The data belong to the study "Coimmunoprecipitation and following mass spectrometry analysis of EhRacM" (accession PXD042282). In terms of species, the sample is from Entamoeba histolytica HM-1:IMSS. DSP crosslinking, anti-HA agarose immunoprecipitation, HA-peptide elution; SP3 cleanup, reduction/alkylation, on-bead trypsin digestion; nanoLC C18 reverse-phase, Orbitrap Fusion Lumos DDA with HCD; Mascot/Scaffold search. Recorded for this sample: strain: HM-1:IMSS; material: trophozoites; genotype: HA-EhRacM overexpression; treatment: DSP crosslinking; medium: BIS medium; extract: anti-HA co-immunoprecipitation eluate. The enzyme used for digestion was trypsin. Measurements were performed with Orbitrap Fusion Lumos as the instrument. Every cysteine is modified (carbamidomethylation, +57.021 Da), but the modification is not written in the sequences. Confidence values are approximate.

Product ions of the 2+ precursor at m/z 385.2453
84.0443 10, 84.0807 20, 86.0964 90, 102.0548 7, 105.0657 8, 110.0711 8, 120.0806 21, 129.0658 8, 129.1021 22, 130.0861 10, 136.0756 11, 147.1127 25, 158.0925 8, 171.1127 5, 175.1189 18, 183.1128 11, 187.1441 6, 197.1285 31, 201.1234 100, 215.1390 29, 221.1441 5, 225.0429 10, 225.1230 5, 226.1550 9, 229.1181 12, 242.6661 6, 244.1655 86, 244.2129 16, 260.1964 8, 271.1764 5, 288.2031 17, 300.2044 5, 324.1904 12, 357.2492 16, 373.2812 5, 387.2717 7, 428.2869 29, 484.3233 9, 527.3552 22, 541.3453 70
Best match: EIVALPK (firm, 99%)
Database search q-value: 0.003 | Species: Entamoeba histolytica | Residues the ladder does not order: E1-I2
Matched peaks:
84.0443,Imm-E-H2O
84.0807,Imm-K-NH3
86.0964,Imm-L/I
102.0548,a1
129.1021,y1-H2O
130.0861,y1-NH3
147.1127,y1
171.1127,internal-VA
215.1390,a2
225.1230,b2-H2O
226.1550,y2-H2O
244.1655,y2
324.1904,b3-H2O
357.2492,y3
428.2869,y4
527.3552,y5